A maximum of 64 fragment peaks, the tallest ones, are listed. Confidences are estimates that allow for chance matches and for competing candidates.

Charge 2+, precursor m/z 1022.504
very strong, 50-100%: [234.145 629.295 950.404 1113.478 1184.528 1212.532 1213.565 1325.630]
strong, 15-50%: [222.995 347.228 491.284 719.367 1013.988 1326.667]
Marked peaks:
- 234.145: y2
- 347.228: y3
- 491.284: y5
- 719.367: y7
- 629.295: b5
- 950.404: b8
- 1113.478: b9
- 1212.532: b10
- 1325.630: b11
- 1013.988: precursor-NH3++
Candidate peptides:
1. VREEDSAYYVLNNGSISK	0.90
Elemental formula: C88H138N24O32 | Intensity explained: 77% | Backbone bonds with an ion: 8 of 17 | Protein match: Arginine repressor (argR, A0A0H2ZPQ5) | Stretches of unproven order: V1-D5, S6-Y8, G14-S15, S17-K18

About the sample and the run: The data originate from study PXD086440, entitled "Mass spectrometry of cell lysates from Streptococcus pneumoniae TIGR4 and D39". Organisms in this study: Streptococcus pneumoniae TIGR4 and Streptococcus pneumoniae D39. Proteolytic enzyme: trypsin. Acquisition: HCD on Q Exactive HF.